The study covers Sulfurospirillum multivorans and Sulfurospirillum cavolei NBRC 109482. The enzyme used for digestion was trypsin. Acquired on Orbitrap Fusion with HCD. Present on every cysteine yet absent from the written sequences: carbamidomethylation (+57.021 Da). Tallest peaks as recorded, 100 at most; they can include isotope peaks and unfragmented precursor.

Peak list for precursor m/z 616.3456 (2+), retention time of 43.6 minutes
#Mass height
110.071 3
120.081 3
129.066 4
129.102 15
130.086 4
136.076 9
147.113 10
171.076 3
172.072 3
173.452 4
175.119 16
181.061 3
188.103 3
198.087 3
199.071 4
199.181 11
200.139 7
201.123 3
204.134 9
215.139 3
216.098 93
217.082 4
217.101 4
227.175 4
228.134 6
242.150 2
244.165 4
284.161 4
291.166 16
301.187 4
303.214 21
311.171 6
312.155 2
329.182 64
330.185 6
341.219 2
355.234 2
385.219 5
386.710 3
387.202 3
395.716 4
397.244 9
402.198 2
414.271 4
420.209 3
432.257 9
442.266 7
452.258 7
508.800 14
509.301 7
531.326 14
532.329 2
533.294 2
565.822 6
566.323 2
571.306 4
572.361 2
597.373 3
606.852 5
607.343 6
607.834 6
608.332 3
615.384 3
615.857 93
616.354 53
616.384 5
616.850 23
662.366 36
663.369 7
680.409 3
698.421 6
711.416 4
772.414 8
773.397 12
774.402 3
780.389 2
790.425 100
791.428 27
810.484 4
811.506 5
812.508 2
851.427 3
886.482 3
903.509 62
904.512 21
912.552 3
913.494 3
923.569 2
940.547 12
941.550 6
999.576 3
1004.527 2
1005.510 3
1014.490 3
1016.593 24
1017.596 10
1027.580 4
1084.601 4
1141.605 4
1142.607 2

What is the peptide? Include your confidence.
{"TNLIQMVEKR": "secure"}

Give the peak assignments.
y1 = 175.119 | a2 = 188.103 | b2-18 = 198.087 | b2-17 = 199.071 | internal LI-28 = 199.181 | internal NL-28 = 200.139 | b2 = 216.098 | b2 isotope = 217.101 | internal LI = 227.175 | internal NL = 228.134 | internal IQ = 242.150 | a3 = 301.187 | y2 = 303.214 | b3-18 = 311.171 | b3-17 = 312.155 | b3 = 329.182 | b3 isotope = 330.185 | internal NLI = 341.219 | internal LIQ = 355.234 | y6-18(2+) = 386.710 | y6-17(2+) = 387.202 | y6(2+) = 395.716 | a4 = 414.271 | y3 = 432.257 | b4 = 442.266 | y7(2+) = 452.258 | y8(2+) = 508.800 | y8(2+) isotope = 509.301 | y4 = 531.326 | y4 isotope = 532.329 | y9(2+) = 565.822 | y9(2+) isotope = 566.323 | precursor-18(2+) = 607.343 | precursor-17(2+) = 607.834 | precursor-17(2+) isotope = 608.332 | y5 = 662.366 | y5 isotope = 663.369 | y6-18 = 772.414 | y6-17 = 773.397 | y6-17 isotope = 774.402 | y6 = 790.425 | y6 isotope = 791.428 | y7-17 = 886.482 | y7 = 903.509 | y7 isotope = 904.512 | y8 = 1016.593 | y8 isotope = 1017.596

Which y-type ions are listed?
y1, y2, y3, y4, y5, y6, y7, y8 and y9.

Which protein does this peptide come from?
Dioxygenase (SMUL_0854, A0AA86AKA9, Sulfurospirillum multivorans), residues 283 to 292.